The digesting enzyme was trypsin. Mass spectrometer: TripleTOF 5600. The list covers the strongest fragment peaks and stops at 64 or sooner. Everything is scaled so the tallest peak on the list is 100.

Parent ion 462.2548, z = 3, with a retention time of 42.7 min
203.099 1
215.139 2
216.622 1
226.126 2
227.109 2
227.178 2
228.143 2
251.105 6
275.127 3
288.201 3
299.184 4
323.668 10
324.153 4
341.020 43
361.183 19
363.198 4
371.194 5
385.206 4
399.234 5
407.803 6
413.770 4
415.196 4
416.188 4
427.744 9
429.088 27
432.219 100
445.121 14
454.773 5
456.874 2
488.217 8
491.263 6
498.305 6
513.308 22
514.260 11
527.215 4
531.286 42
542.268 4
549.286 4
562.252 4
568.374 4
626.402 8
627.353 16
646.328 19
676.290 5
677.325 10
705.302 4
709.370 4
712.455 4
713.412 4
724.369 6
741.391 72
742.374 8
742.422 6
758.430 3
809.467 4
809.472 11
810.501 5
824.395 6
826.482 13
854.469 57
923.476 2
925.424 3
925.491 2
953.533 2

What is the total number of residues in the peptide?
12 residues.

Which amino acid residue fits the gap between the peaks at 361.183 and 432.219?
A residue mass of 71.037, that of alanine (A), matches the observed gap of 71.036.

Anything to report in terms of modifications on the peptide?
No modification to report.

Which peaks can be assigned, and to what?
- 361.183: y3
- 432.219: y4
- 531.286: y5
- 758.430: y7
- 498.305: b4
- 627.353: b5
- 741.391: b6
- 371.194: b6^2
- 854.469: b7
- 427.744: b7^2
- 953.533: b8
- 415.196: y4-NH3
- 514.260: y5-NH3
- 724.369: b6-NH3
- 826.482: a7
- 399.234: internal-REL

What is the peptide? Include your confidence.
VRELENLVAGER
Probability correct: 0.99

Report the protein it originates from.
Lamin B2 (lmnb2, A0A8C7PJQ5), residues 315 to 326.

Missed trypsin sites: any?
1; cleavage was missed after R2.

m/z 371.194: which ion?
Ion: b6^2. m/z: 371.194. Corresponds to the first 6 residues (VRELEN), charge 2+.